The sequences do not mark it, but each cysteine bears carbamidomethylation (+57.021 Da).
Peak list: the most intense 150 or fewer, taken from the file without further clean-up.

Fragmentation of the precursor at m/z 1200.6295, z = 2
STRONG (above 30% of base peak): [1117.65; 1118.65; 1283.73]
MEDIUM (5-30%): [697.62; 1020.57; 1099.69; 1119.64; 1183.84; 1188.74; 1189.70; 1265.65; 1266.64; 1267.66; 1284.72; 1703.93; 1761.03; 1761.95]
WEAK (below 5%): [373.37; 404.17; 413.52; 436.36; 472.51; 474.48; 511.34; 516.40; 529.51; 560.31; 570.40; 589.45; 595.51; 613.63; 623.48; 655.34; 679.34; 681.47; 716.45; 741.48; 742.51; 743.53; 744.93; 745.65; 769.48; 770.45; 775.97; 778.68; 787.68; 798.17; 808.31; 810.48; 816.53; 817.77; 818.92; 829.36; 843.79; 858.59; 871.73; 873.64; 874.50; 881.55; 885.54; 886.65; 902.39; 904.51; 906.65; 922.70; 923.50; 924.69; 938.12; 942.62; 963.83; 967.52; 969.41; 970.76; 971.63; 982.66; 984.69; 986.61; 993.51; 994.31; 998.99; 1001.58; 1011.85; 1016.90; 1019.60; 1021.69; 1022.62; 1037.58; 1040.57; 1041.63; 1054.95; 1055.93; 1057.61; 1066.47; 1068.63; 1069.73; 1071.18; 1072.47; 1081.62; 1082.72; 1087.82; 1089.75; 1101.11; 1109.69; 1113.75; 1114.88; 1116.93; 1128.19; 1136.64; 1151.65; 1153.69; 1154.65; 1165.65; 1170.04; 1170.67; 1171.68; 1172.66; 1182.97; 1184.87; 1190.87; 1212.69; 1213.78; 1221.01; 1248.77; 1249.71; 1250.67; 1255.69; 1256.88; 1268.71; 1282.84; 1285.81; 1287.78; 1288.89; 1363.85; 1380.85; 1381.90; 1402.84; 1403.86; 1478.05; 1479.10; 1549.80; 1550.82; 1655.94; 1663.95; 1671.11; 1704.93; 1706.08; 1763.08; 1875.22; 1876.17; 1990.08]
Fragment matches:
697.62	y6
938.12	y17++
986.61	y18-H2O++
1020.57	y9
1021.69	y9 13C
1087.82	y20++
1099.69	y10-H2O
1113.75	b10
1114.88	b10 13C
1117.65	y10
1118.65	y10 13C
1170.67	y11-H2O
1188.74	y11
1189.70	y11 13C
1265.65	b12-H2O
1266.64	b12-NH3
1267.66	b12-NH3 13C
1283.73	b12
1284.72	b12 13C
1287.78	y12
1288.89	y12 13C
1402.84	y13
1403.86	y13 13C
1703.93	b16
1704.93	b16 13C
1761.03	y16
1761.95	y16 13C
1990.08	y18
Best candidate: LLALDNPNFDVAPPPEPQVPEK
Match confidence: secure
Close rivals: none
PTMs: none | Formula: C110H170N26O34 | From protein: Outer membrane efflux protein domain protein (MXAN_6487, Q1CYB4) | Location: 215-236 | Species: Myxococcus xanthus | Neutral mass: 2399.244 Da | Cleavage: one end was not made by the enzyme

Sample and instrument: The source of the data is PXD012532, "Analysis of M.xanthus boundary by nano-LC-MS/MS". The sample comes from Myxococcus xanthus DK 1622. Sample conditions: strain: DK1622; material: colony cells from interaction zone; medium: CTT agar (1.5%); pairing: wild type with wild type (non-boundary); genotype: wild type. Enzyme: trypsin. Peptides were fragmented with CID and the spectra were recorded on LTQ Orbitrap Velos. Fragment masses are of low resolution, good to about 0.5 m/z.